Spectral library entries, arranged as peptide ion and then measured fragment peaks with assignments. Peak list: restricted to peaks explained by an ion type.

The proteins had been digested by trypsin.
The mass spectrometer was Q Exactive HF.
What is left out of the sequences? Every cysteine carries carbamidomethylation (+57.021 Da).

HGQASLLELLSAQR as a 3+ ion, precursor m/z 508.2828
	(102.05 126) "immonium E"
	(110.07 81) "immonium H"
	(175.12 265) "y1"
	(195.09 25) "b2"
	(199.18 114) "internal LL-CO"
	(201.12 70) "internal SL"
	(215.14 138) "internal LE-CO"
	(227.17 30) "internal LL"
	(232.11 21) "b5-H2O^2+"
	(243.13 144) "internal LE"
	(286.15 29) "y2-NH3"
	(288.65 41) "b6-H2O^2+"
	(297.65 27) "b6^2+"
	(303.18 40) "y2"
	(323.15 74) "b3"
	(354.19 38) "b7^2+"
	(374.21 203) "y3"
	(394.18 66) "b4"
	(418.72 29) "b8^2+"
	(443.24 26) "y4-H2O"
	(444.22 40) "y4-NH3"
	(461.24 1000) "y4"
	(463.20 150) "b5-H2O"
	(481.21 100) "b5"
	(556.32 23) "y5-H2O"
	(557.30 21) "y5-NH3"
	(566.30 76) "b11-H2O^2+"
	(574.33 658) "y5"
	(576.29 247) "b6-H2O"
	(594.30 461) "b6"
	(669.40 23) "y6-H2O"
	(687.41 371) "y6"
	(689.37 21) "b7-H2O"
	(707.38 257) "b7"
	(798.44 24) "y7-H2O"
	(816.45 341) "y7"
	(836.42 553) "b8"
	(929.53 31) "y8"
	(949.51 140) "b9"
Probability: 99%

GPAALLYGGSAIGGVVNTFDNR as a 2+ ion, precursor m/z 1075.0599
	(120.08 115) "immonium F"
	(136.08 67) "immonium Y"
	(155.08 77) "b2"
	(169.10 54) "internal PA"
	(175.12 252) "y1"
	(226.12 275) "b3"
	(240.13 189) "internal PAA"
	(269.16 266) "a4"
	(272.14 59) "y2-NH3"
	(289.16 790) "y2"
	(297.16 450) "b4"
	(353.22 100) "internal PAAL"
	(382.24 512) "a5"
	(404.19 86) "y3"
	(410.24 854) "b5"
	(466.30 59) "internal PAALL"
	(495.33 405) "a6"
	(523.33 476) "b6"
	(551.25 82) "y4"
	(652.30 73) "y5"
	(658.39 75) "a7"
	(686.39 102) "b7"
	(766.35 199) "y6"
	(865.42 115) "y7"
	(1021.51 83) "y9"
	(1078.53 849) "y10"
	(1191.61 398) "y11"
	(1262.64 304) "y12"
	(1349.68 104) "y13"
	(1406.70 354) "y14"
	(1463.72 1000) "y15"
	(1626.79 964) "y16"
	(1739.87 407) "y17"
Probability: 99%

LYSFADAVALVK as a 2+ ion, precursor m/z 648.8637
	(120.08 389) "immonium F"
	(129.10 87) "y1-H2O"
	(136.08 968) "immonium Y"
	(147.11 103) "y1"
	(207.11 185) "internal SF-CO"
	(235.11 120) "internal SF"
	(249.16 1000) "a2"
	(251.10 41) "internal YS"
	(277.15 327) "b2"
	(286.14 92) "internal DAV"
	(306.14 41) "internal SFA"
	(346.18 46) "b3-H2O"
	(357.18 48) "internal ADAV"
	(359.26 40) "y3"
	(364.19 49) "b3"
	(430.30 145) "y4"
	(600.41 94) "y6"
	(715.44 184) "y7"
	(786.47 310) "y8"
	(933.54 150) "y9"
	(1020.57 494) "y10"
Probability: 99%

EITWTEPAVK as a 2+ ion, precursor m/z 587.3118
	(102.06 44) "a1"
	(129.10 135) "y1-H2O"
	(130.09 93) "y1-NH3"
	(143.12 37) "internal AV-CO"
	(147.11 161) "y1"
	(159.09 335) "immonium W"
	(169.10 112) "internal PA"
	(171.11 45) "internal AV"
	(203.10 50) "internal TE-CO"
	(215.14 1000) "a2"
	(225.12 80) "b2-H2O"
	(231.10 43) "internal TE"
	(243.13 188) "b2"
	(246.18 109) "y2"
	(260.14 248) "internal TW-CO"
	(268.17 144) "internal PAV"
	(288.13 218) "internal TW"
	(326.17 206) "b3-H2O"
	(344.18 39) "b3"
	(389.18 47) "internal TWT"
	(396.26 36) "y4-H2O"
	(399.19 48) "internal TEPA"
	(407.21 56) "y7-NH3^2+"
	(414.27 749) "y4"
	(466.25 69) "y8^2+"
	(525.30 99) "y5-H2O"
	(543.31 140) "y5"
	(644.36 715) "y6"
	(830.44 277) "y7"
	(931.49 424) "y8"
Probability: 99%